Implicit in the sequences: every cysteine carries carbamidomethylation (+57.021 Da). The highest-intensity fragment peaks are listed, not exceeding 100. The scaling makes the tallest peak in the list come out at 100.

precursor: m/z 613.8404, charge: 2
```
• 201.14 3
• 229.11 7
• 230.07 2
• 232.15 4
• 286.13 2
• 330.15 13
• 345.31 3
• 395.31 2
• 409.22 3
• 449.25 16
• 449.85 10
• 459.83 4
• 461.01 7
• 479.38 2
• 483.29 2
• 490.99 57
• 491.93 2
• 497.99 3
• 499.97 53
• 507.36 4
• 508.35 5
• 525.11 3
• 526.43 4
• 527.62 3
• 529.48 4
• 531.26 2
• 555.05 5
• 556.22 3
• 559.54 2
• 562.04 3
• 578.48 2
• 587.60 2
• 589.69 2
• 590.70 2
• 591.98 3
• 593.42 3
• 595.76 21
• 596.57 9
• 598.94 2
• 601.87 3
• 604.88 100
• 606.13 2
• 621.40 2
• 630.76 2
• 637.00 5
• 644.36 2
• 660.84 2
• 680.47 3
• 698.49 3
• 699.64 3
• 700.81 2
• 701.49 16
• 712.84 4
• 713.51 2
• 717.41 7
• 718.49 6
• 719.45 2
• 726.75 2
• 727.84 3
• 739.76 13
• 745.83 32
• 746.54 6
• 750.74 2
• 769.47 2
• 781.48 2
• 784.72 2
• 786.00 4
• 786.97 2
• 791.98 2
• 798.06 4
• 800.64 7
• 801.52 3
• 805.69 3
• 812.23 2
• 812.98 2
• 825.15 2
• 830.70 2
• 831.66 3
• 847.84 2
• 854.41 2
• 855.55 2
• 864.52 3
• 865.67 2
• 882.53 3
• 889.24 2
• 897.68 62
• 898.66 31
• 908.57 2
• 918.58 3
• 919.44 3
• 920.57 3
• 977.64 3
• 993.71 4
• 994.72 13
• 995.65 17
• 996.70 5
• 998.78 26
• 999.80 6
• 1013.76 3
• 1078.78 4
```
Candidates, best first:
#1 VETPVGDALLGR (prob. 99%)
Mods: none
Molecular formula: C53H91N15O18
Monoisotopic mass: 1225.6667 Da
Backbone bonds with an ion: 7 of 11
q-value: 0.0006
Specificity: one end was not made by the enzyme
Order taken from the database: V1-E2, G6-D7, A8-L9, G11-R12
Assigned peaks: y2 232.15; y3 345.31; y5 529.48; y7 701.49; y8 800.64; y9 897.68; y9 2+ 449.25; y10 998.78; y10 2+ 499.97; b2 229.11; b3 330.15; b5 526.43; b7 698.49; b9 882.53; b10 995.65; y10-H2O 2+ 490.99; b4-H2O 409.22; b5-H2O 508.35; b7-H2O 680.47; b9-H2O 864.52; b10-H2O 977.64; a2 201.14; precursor-H2O 2+ 604.88; y8 13C 801.52; y9 13C 898.66; b10 13C 996.70; y10 13C 999.80

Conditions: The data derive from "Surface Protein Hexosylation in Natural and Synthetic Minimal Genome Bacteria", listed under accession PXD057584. The study's record names Mycoplasmoides genitalium G37 and Mycoplasma mycoides subsp. capri str. GM12. Conditions of this sample: strain: JCVI-Syn3A; material: membrane-enriched cell fraction; genotype: synthetic minimal genome; medium: SP4 medium with 3 mg/mL maltose; time: stationary phase; extract: trypsin/Lys-C digest, C18 cleanup. The sample was digested using trypsin. The experiment used LTQ Orbitrap Velos Pro as its mass spectrometer. Expect fragment mass errors of up to 0.5 m/z.